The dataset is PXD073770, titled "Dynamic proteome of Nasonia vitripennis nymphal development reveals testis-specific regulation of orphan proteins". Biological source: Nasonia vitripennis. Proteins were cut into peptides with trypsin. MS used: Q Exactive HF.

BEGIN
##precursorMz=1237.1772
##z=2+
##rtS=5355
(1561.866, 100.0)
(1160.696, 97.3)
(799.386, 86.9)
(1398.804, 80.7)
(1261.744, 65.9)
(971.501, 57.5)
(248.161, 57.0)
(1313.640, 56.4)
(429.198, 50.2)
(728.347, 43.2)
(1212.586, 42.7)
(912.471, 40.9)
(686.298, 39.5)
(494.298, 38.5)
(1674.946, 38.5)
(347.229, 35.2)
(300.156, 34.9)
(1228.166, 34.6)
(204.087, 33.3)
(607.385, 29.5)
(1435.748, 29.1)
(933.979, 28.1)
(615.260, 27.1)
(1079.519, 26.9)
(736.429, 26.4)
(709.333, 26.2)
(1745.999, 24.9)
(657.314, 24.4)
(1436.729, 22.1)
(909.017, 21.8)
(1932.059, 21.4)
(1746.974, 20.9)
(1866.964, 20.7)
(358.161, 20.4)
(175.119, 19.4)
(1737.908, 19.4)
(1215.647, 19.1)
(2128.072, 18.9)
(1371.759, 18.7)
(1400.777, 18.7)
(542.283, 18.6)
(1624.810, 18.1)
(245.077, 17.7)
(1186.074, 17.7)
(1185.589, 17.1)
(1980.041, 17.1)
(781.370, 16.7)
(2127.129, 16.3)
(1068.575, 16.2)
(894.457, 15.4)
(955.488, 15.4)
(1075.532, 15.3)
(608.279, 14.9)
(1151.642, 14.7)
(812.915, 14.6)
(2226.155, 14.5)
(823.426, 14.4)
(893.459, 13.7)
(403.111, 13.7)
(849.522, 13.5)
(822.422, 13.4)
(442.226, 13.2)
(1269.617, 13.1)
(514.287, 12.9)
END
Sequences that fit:
1) ALDEIDAAIYHTPTLIELFVTK, 90%
Elemental formula: C115H181N25O35
Calculated monoisotopic mass: 2472.3152 Da
Bond coverage: 16 of 21
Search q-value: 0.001
Source protein: N-alpha-acetyltransferase 15, NatA auxiliary subunit (A0A7M7Q6R8)
Protein positions: 392-413
Organism: Nasonia vitripennis
Precursor neutral mass: 2472.340 Da
Fragment matches:
  1561.866 y13
  1160.696 y10
  799.386 b8
  1398.804 y12
  1261.744 y11
  248.161 y2
  1313.640 b12
  429.198 b4
  728.347 b7
  1212.586 b11
  912.471 b9
  494.298 y4
  1674.946 y14
  347.229 y3
  300.156 b3
  1228.166 p-18^2
  607.385 y5
  933.979 b17^2
  736.429 y6
  1745.999 y15
  657.314 b6
  909.017 y16^2
  1932.059 y17
  1866.964 b17
  358.161 LDE internal
  1737.908 b16
  542.283 b5
  1624.810 b15
  245.077 DE internal
  1980.041 b18
  781.370 b8-18
  894.457 b9-18
  1075.532 b10
  812.915 b15^2
  2226.155 b20
  514.287 a5